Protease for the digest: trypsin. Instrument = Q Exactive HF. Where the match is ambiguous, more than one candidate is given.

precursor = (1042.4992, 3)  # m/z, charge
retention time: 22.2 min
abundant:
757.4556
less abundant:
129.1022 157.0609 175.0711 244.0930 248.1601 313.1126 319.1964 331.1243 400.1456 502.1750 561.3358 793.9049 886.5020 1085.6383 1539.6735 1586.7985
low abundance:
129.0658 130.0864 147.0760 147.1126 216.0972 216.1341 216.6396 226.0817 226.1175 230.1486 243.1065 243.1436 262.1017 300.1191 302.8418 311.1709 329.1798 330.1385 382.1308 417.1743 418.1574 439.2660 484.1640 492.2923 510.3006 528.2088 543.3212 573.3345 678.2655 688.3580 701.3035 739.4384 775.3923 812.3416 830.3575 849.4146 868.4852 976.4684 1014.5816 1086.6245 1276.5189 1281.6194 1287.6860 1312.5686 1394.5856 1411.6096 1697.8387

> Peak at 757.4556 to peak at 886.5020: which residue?
The step is 129.0464; glutamate (E) has residue mass 129.0426 and matches it.

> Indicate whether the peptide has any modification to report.
No, none to report.

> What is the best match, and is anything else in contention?
SSSSSQNSSGSSKTVQPSDSDAKEPVNKATK
Match probability: 0.99

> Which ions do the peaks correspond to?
[(129.10, "y1-18"), (130.09, "y1-17"), (147.08, "a2"), (147.11, "y1"), (157.06, "b2-18"), (175.07, "b2"), (216.10, "SQ internal"), (216.13, "SK internal"), (226.12, "QP internal"), (230.15, "y2-18"), (243.11, "QN internal"), (243.14, "NK internal"), (244.09, "b3-18"), (248.16, "y2"), (262.10, "b3"), (300.12, "PSD internal"), (311.17, "PVN internal"), (319.20, "y3"), (329.18, "TVQ internal"), (330.14, "SQN internal"), (331.12, "b4-18"), (417.17, "SSQN internal"), (418.16, "b5-18"), (439.27, "PVNK internal"), (502.18, "PSDSD internal"), (510.30, "PVNKA internal"), (543.32, "y10^2"), (561.34, "y5"), (678.27, "b7"), (739.44, "y7-18"), (757.46, "y7"), (793.90, "y15^2"), (849.41, "y16-17^2"), (868.49, "y8-18"), (886.50, "y8"), (1014.58, "y9"), (1085.64, "y10"), (1281.62, "y25^2"), (1287.69, "y12"), (1312.57, "b14"), (1394.59, "b15-17"), (1411.61, "b15"), (1539.67, "b16"), (1586.80, "y15"), (1697.84, "y16-17")]